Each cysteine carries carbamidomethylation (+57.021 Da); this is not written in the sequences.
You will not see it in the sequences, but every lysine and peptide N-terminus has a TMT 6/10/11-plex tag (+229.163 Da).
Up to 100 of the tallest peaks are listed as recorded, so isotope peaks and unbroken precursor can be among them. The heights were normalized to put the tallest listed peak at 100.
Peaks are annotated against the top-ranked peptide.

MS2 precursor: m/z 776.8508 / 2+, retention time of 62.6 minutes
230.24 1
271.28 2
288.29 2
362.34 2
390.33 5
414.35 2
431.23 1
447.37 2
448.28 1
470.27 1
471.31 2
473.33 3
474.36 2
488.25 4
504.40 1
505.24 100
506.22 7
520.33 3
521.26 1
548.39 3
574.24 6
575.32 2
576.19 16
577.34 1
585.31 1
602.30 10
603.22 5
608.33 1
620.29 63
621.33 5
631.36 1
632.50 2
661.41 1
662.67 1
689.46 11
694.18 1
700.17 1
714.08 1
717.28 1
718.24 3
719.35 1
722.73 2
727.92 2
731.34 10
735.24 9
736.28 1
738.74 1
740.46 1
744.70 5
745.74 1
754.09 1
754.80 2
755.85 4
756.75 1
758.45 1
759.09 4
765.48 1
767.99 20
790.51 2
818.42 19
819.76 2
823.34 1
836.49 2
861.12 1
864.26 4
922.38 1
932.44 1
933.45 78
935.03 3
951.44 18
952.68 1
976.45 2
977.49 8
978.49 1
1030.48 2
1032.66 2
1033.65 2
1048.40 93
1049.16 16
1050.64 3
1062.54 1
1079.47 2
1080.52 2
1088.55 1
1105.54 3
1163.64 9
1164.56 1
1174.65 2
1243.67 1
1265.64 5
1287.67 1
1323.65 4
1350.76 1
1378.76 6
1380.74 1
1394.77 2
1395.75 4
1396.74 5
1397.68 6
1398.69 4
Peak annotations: 505.24 (y(4)) | 620.29 (y(5)) | 735.24 (y(6)) | 864.26 (y(7)) | 977.49 (y(8)) | 1163.64 (y(10)) | 390.33 (b(1)) | 447.37 (b(2)) | 576.19 (b(3)) | 689.46 (b(4)) | 818.42 (b(5)) | 933.45 (b(6)) | 1048.40 (b(7)) | 1105.54 (b(8)) | 1265.64 (b(9)) | 1378.76 (b(10)) | 488.25 (y(4)-NH3) | 602.30 (y(5)-H2O) | 718.24 (y(6)-NH3) | 362.34 (a(1)) | 548.39 (a(3)) | 767.99 (parent-H2O 2+) | 506.22 (y(4) M+1) | 577.34 (b(3) M+1) | 621.33 (y(5) M+1) | 719.35 (y(6)-NH3 M+1) | 736.28 (y(6) M+1) | 978.49 (y(8) M+1) | 1164.56 (y(10) M+1)
Candidates, best first:
1. CGEIEDN(deam)GCIR (0.99)
PTMs: deamidation on N7
Precursor mass error: +0.7 ppm
Matched intensity: 73%
Precursor neutral mass: 1551.687 Da
Residues the ladder does not order: none

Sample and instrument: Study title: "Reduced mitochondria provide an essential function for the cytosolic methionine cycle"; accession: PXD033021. Sampled organism(s): Paratrimastix pyriformis. The sample: material: cells; tmt channels: differential centrifugation subcellular fractions (LOPIT). The proteins had been digested by trypsin. The instrument in this experiment was Orbitrap Fusion; ions were fragmented by CID. Fragments were measured at unit resolution, so match them within 0.5 m/z.